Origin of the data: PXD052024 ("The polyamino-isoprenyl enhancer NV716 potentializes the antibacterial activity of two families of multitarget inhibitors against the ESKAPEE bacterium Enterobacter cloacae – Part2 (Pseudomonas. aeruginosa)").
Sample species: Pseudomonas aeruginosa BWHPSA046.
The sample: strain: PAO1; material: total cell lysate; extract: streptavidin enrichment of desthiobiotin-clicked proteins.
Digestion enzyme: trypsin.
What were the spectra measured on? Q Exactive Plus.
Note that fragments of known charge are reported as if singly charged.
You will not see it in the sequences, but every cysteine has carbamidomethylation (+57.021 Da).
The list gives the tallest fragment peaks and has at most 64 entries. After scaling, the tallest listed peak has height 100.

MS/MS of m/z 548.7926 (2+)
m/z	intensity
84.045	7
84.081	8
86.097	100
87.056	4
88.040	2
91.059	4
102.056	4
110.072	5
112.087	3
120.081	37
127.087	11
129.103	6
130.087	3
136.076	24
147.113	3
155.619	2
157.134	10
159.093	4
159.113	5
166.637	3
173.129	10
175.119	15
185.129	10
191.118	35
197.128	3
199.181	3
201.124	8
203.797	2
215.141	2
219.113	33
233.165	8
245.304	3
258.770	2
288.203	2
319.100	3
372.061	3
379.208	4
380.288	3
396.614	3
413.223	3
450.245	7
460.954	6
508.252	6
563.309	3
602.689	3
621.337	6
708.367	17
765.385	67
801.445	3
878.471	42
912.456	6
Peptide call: AFLGSLEGFR, probability 0.99
PTMs: none
Formula: C51H77N13O14
Bond coverage: 7 of 9
Order not shown by the fragments: A1-F2, G8-F9
Peak labels: 84.045 Imm-E-18; 86.097 Imm-L/I; 102.056 Imm-E; 112.087 Imm-R-17; 120.081 Imm-F; 173.129 internal-SL-28; 175.119 y1; 191.118 a2; 201.124 internal-SL; 219.113 b2; 379.208 y3; 508.252 y4; 621.337 y5; 708.367 y6; 765.385 y7; 878.471 y8